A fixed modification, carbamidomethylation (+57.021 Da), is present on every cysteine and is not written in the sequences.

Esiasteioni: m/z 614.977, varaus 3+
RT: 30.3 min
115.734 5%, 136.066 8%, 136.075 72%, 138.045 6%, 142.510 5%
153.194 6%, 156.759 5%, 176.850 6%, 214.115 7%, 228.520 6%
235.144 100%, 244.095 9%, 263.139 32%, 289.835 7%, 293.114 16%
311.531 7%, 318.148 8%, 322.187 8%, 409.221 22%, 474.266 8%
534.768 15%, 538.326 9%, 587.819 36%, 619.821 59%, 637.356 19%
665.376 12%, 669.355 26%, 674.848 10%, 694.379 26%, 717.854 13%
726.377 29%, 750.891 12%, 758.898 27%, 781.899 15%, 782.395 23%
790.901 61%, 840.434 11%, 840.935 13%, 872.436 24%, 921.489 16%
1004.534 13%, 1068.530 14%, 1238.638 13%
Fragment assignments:
  322.187 y2
  409.221 y3
  665.376 y5
  921.489 y7
  1068.530 y8
  534.768 y8^2
  1238.638 y10
  619.821 y10^2
  669.355 y11^2
  726.377 y12^2
  790.901 y13^2
  872.436 y14^2
  263.139 b2
  717.854 b12^2
  1004.534 y8-CH4SO
  587.819 y10-CH4SO^2
  637.356 y11-CH4SO^2
  694.379 y12-CH4SO^2
  758.898 y13-CH4SO^2
  781.899 y13-H2O^2
  840.434 y14-CH4SO^2
  235.144 a2
  244.095 internal EN
  293.114 internal YE
  318.148 internal GLM[+15.9949]
  136.075 immonium Y
  782.395 y13-H2O^2 isotope
  840.935 y14-CH4SO^2 isotope
What it could be: {"VYENVGLM[+15.9949]QQQKSFR": "99%"}
Modified residues: oxidation on M8
Molecular formula: C80H127N23O25S
Monoisotopic mass: 1841.9094 Da
Matched intensity: 87%
Cleavages seen: 10 of 14
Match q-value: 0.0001
Protein: Tyrosine-protein phosphatase non-receptor type 11 (PTPN11, Q06124)
Residues: 579-593
Measured neutral mass: 1841.909 Da
Residues the ladder does not order: G6-L7, Q11-K12, F14-R15

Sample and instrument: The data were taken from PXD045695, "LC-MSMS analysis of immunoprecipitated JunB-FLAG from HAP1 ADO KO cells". Taxonomy: Homo sapiens. Sample conditions: strain: HAP1; material: cells; genotype: ADO knockout, transfected with JUNB-FLAG plasmid; health: chronic myelogenous leukemia derived cell line; treatment: non-targeting control siRNA; dose: 25 nM siRNA; medium: IMDM; extract: JUNB-FLAG immunoprecipitation (Flag-Trap), Arg-C digest. Run on Orbitrap Eclipse, fragmented with HCD.